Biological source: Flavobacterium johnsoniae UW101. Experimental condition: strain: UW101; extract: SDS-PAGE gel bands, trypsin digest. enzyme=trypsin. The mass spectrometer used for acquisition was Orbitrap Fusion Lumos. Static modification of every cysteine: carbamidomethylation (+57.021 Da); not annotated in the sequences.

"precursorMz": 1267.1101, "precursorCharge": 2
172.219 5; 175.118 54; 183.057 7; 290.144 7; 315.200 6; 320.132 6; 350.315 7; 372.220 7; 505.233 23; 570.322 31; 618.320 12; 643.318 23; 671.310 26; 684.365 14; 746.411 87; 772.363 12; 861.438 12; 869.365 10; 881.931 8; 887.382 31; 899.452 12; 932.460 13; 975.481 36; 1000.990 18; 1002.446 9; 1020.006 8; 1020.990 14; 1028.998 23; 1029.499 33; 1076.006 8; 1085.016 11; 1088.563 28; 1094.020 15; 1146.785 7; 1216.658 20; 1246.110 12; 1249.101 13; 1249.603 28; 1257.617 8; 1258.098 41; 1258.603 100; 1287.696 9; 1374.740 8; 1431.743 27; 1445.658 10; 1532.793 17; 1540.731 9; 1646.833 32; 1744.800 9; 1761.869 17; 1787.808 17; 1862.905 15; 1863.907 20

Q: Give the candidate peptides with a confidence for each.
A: FSIEGHTDNTGSAKINDKLSQDR
Est. probability: 0.99

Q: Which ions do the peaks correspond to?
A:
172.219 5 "none"; 175.118 54 "y1"; 183.057 7 "none"; 290.144 7 "y2"; 315.200 6 "none"; 320.132 6 "none"; 350.315 7 "none"; 372.220 7 "none"; 505.233 23 "y4"; 570.322 31 "none"; 618.320 12 "y5"; 643.318 23 "a6"; 671.310 26 "b6"; 684.365 14 "none"; 746.411 87 "y6"; 772.363 12 "b7"; 861.438 12 "y7"; 869.365 10 "b8-18"; 881.931 8 "none"; 887.382 31 "b8"; 899.452 12 "none"; 932.460 13 "none"; 975.481 36 "y8"; 1000.990 18 "none"; 1002.446 9 "none"; 1020.006 8 "none"; 1020.990 14 "none"; 1028.998 23 "y19^2"; 1029.499 33 "y19^2+i"; 1076.006 8 "none"; 1085.016 11 "y20-17^2"; 1088.563 28 "y9"; 1094.020 15 "none"; 1146.785 7 "none"; 1216.658 20 "y10"; 1246.110 12 "none"; 1249.101 13 "none"; 1249.603 28 "none"; 1257.617 8 "none"; 1258.098 41 "parent-18^2"; 1258.603 100 "parent-17^2"; 1287.696 9 "y11"; 1374.740 8 "none"; 1431.743 27 "y13"; 1445.658 10 "b14"; 1532.793 17 "y14"; 1540.731 9 "b15-18"; 1646.833 32 "y15"; 1744.800 9 "none"; 1761.869 17 "y16"; 1787.808 17 "b17"; 1862.905 15 "y17"; 1863.907 20 "y17+i"

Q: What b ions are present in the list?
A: b6, b7, b8, b14 and b17.

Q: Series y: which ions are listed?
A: y1, y2, y4, y5, y6, y7, y8, y9, y10, y11, y13, y14, y15, y16, y17 and y19.

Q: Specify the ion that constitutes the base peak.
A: Assignment for m/z 1258.603: parent-17^2, i.e. the whole peptide after loss of ammonia.

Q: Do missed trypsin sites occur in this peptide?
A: The enzyme failed to cut after K14 and K18, giving a count of 2.